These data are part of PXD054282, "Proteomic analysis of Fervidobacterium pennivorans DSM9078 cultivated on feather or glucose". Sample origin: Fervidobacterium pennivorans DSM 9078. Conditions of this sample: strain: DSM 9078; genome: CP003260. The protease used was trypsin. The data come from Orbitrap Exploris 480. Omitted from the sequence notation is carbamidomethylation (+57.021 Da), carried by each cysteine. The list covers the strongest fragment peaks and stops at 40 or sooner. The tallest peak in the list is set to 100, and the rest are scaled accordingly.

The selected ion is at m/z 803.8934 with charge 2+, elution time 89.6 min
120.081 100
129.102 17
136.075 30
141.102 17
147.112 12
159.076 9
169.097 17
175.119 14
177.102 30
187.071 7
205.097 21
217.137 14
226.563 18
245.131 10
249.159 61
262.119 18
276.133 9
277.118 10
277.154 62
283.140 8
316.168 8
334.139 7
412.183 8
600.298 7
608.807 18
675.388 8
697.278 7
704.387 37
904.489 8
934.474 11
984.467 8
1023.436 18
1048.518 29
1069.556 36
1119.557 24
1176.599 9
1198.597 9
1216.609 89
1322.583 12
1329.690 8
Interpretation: GFGFEPYDSAYLLK (0.85)
Formula: C78H107N15O22
Cleavages seen: 5 of 13
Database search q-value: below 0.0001
Protein: Glycogen synthase (glgA, H9UAQ9)
Position in protein: 423-436
Taxon: Fervidobacterium pennivorans
Observed mass: 1605.772 Da
Residues the ladder does not order: G1-F2, P6-L13
Fragment ions:
m/z 120.08: Imm-F
m/z 129.10: y1-H2O
m/z 136.08: Imm-Y
m/z 147.11: y1
m/z 177.10: a2
m/z 205.10: b2
m/z 262.12: b3
m/z 334.14: internal-GFE
m/z 697.28: internal-PYDSAY
m/z 1069.56: y9
m/z 1198.60: y10